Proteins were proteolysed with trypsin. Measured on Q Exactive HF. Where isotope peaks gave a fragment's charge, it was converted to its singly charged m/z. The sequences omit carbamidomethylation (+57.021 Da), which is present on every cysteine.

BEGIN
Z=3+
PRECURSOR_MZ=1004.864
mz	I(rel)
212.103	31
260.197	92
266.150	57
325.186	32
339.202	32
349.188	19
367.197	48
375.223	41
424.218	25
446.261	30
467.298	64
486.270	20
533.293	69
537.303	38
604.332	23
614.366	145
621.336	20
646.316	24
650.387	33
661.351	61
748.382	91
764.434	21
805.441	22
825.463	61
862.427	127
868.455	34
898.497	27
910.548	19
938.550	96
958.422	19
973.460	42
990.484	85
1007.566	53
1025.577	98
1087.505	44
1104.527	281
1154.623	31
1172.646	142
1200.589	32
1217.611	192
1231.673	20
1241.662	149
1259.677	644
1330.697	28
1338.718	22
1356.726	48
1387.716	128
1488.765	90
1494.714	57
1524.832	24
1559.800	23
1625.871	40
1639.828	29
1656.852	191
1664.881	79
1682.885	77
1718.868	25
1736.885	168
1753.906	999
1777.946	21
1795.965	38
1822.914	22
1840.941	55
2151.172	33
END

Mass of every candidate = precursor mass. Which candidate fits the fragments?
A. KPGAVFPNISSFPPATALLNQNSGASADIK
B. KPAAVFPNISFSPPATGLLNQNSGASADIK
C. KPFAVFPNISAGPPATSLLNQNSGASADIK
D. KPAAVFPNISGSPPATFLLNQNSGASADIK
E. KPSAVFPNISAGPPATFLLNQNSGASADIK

Option: B; peptide: KPAAVFPNISFSPPATGLLNQNSGASADIK.

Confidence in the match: 99%
Ions assigned: 260.20 [y2], 375.22 [y3], 446.26 [y4], 533.29 [y5], 604.33 [y6], 661.35 [y7], 748.38 [y8], 862.43 [y9], 990.48 [y10], 1104.53 [y11], 1217.61 [y12], 1330.70 [y13], 1387.72 [y14], 1488.77 [y15], 1559.80 [y16], 1656.85 [y17], 1753.91 [y18], 1840.94 [y19], 467.30 [b5], 614.37 [b6], 825.46 [b8], 938.55 [b9], 1025.58 [b10], 1172.65 [b11], 1259.68 [b12], 1356.73 [b13], 1524.83 [b15], 1625.87 [b16], 1682.89 [b17], 1795.97 [b18], 898.50 [b18++], 2151.17 [b21], 973.46 [y10-NH3], 1087.51 [y11-NH3], 1200.59 [y12-NH3], 1639.83 [y17-NH3], 1736.89 [y18-NH3], 868.46 [y18-H2O++], 1822.91 [y19-H2O], 1007.57 [b10-H2O], 1241.66 [b12-H2O], 621.34 [b12-H2O++], 1338.72 [b13-H2O], 1664.88 [b17-H2O], 910.55 [a9], 212.10 [internal PN], 266.15 [internal PPA], 325.19 [internal PNI], 339.20 [internal PAAV], 367.20 [internal PPAT], 424.22 [internal PPATG], 486.27 [internal PAAVF], 537.30 [internal PPATGL], 646.32 [internal PNISFS]